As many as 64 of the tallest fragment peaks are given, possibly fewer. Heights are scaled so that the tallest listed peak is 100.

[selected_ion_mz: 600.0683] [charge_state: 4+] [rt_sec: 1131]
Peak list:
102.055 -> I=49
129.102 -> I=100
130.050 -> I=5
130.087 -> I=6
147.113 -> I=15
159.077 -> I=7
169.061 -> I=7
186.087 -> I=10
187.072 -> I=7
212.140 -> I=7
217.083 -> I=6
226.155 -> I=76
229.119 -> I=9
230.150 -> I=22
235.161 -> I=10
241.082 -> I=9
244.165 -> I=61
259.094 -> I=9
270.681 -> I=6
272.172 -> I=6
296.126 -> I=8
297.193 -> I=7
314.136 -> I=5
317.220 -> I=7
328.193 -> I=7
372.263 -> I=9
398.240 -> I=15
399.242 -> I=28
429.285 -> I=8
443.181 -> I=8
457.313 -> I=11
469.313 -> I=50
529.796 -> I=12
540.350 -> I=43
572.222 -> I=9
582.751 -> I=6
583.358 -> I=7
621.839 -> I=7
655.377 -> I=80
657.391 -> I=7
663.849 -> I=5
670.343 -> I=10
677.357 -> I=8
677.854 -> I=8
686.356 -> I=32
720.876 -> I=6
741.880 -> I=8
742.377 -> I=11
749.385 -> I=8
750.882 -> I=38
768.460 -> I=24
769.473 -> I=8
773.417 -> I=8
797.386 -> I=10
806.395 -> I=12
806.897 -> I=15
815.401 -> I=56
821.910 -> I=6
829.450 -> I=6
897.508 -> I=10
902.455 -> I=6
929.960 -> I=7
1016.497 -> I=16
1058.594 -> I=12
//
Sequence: TKKVTKNEEPSEEEIDAPKPK
Estimated confidence: 99%
Modified residues: none
Molecular formula: C103H173N27O38
Theoretical neutral mass: 2396.2435 Da
Precursor mass error: +0.3 ppm
Matched intensity: 82%
From protein: Nucleolar RNA helicase 2 (DDX21, Q9NR30)
Position in protein: 111-131
Observed mass: 2396.244 Da
Stretches of unproven order: T1-K2, K3-V4, T5-E9, P10-S11
Peaks accounted for: 102.055 -> imm E | 129.102 -> y1-H2O | 130.087 -> y1-NH3 | 147.113 -> y1 | 159.077 -> DA-CO internal | 187.072 -> DA internal | 212.140 -> b2-H2O | 217.083 -> SE internal | 226.155 -> y2-H2O | 229.119 -> ID internal | 230.150 -> b2 | 235.161 -> y4 2+ | 241.082 -> EE-H2O internal | 244.165 -> y2 | 259.094 -> EE internal | 270.681 -> y5 2+ | 296.126 -> EPS-H2O internal | 297.193 -> APK internal | 314.136 -> EPS internal | 328.193 -> y6 2+ | 372.263 -> y3 | 457.313 -> b4 | 469.313 -> y4 | 529.796 -> b9 2+ | 540.350 -> y5 | 572.222 -> PSEEE internal | 621.839 -> b11 2+ | 655.377 -> y6 | 670.343 -> y12 2+ | 677.357 -> b12-H2O 2+ | 677.854 -> b12-H2O 2+ isotope | 686.356 -> b12 2+ | 741.880 -> b13-H2O 2+ | 742.377 -> b13-H2O 2+ isotope | 750.882 -> b13 2+ | 768.460 -> y7 | 806.395 -> b14-H2O 2+ | 806.897 -> b14-NH3 2+ | 815.401 -> b14 2+ | 897.508 -> y8 | 1058.594 -> b9

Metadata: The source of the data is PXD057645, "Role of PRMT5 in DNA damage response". Sample origin: Homo sapiens. The study examines PRMT5, a symmetric arginine dimethyltransferase, and its interacting nuclear and mitochondrial proteins in human cells, and evaluates arginine methylation of these partners. Proteins were proteolysed with trypsin. Acquisition: HCD on Orbitrap Exploris 240.